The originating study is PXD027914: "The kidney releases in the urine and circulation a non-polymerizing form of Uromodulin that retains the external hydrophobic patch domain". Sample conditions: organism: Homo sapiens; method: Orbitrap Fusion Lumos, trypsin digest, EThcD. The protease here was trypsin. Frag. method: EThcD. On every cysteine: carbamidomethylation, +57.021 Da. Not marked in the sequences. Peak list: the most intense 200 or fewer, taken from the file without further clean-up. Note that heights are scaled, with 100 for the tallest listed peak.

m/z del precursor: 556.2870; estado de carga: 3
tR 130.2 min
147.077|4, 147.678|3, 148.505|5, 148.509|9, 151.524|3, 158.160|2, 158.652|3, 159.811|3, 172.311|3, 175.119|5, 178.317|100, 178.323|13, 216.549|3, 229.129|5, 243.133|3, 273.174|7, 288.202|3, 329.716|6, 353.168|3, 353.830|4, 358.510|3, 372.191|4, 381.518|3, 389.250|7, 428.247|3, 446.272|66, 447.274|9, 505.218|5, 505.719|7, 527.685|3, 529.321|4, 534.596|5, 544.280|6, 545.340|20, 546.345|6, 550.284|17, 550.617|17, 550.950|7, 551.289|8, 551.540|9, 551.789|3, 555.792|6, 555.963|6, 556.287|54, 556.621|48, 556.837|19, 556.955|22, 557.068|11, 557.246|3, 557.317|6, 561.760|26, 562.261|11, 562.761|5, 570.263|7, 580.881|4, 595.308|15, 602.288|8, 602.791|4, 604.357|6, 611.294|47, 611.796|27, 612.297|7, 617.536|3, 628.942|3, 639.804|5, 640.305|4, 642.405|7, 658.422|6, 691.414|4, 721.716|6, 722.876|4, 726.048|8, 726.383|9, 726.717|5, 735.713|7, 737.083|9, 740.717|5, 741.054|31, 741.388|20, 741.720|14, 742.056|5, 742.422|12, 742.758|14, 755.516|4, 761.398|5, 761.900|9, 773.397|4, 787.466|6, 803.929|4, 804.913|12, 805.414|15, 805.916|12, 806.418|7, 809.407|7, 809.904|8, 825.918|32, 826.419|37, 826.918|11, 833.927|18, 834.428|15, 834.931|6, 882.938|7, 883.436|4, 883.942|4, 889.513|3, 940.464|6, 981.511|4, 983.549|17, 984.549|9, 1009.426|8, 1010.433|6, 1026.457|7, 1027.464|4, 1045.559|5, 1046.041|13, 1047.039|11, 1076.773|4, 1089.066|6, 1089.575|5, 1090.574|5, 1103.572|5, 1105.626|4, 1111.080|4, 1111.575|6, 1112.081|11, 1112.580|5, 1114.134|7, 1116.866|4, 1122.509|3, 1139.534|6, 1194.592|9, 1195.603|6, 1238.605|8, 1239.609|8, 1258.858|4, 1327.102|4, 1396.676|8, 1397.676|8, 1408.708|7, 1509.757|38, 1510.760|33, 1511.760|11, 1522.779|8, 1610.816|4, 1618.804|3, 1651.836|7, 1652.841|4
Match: ELFTSCAAEIVGTLR
Conf.: 99%
Modifications: only the fixed ones; Calculated monoisotopic mass: 1665.8396 Da; Observed mass: 1665.839 Da; Order not fixed by the main ion series: F3-S5, C6-A8
Labelled peaks:
| m/z | ion |
|---|---|
| 446.27 | y4 |
| 556.29 | precursor^3 |
| 556.62 | precursor^3 13C |
| 1509.76 | c14 |
| 1510.76 | c14 13C |
| 556.96 | precursor^3 13C2 |
| 545.34 | y5 |
| 833.93 | precursor^2 |
| 550.62 | precursor-H2O^3 13C |
| 550.28 | precursor-H2O^3 |
| 595.31 | c5 |
| 834.43 | precursor^2 13C |
| 1511.76 | c14 13C2 |
| 447.27 | y4 13C |
| 1009.43 | b9 |
| 1396.68 | c13 |
| 1239.61 | c11 13C |
| 551.29 | precursor-H2O^3 13C3 |
| 1397.68 | c13 13C |
| 1238.61 | c11 |
| 642.41 | z6 |
| 550.95 | precursor-H2O^3 13C2 |
| 1408.71 | z13 |
| 389.25 | y3 |
| 1026.46 | c9 |
| 273.17 | y5^2 |
| 546.35 | y5 13C |
| 329.72 | y6^2 |
| 834.93 | precursor^2 13C2 |
| 787.47 | y7 |
| 1139.53 | c10 |
| 1010.43 | b9 13C |
| 658.42 | y6 |
| 1089.58 | y10 |
| 175.12 | y1 |
| 761.40 | z14^2 |
| 1090.57 | y10 13C |
| 529.32 | z5 |
| 372.19 | b3-H2O |
| 1027.46 | c9 13C |
| 147.08 | c1 |
| 288.20 | y2 |
| 1122.51 | b10 |
| 243.13 | b2 |